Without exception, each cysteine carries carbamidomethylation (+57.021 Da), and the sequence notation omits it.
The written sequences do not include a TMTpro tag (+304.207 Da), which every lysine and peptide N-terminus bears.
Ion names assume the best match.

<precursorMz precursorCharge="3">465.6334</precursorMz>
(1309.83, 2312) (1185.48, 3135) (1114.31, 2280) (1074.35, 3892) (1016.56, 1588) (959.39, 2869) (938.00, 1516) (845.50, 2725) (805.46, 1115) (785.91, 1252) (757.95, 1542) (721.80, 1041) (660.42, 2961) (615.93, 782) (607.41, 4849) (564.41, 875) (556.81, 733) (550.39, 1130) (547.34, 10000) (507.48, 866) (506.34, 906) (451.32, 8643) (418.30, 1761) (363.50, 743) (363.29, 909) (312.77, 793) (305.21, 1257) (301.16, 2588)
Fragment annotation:
- 547.34: b2
- 451.32: y1
- 607.41: y3
- 660.42: b3
- 845.50: b5
- 418.30: b1
- 305.21: tag ion
- 550.39: y2
Proposed sequence: LELQGVK
Assignment confidence: very high
Modifications: only the fixed ones
Elemental formula: C51[13C]14H113N11[15N]4O17
Share of listed intensity explained: 51%
Bonds covered: 6 of 6
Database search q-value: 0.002
Protein's organism: Homo sapiens
Precursor neutral mass: 1393.878 Da

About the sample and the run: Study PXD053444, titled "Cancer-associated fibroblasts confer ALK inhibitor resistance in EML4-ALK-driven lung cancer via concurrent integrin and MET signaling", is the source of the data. Material from Homo sapiens was analysed. Experimental condition: run type: fraction series; extract: whole proteome (no phospho-enrichment); tmt channels: vehicle (DMSO) or ALK inhibitor (AL1), monoculture or coculture with fibroblasts, 4 replicates each; fraction: 18. Digestion of the proteins employed trypsin. Data were collected on Q Exactive.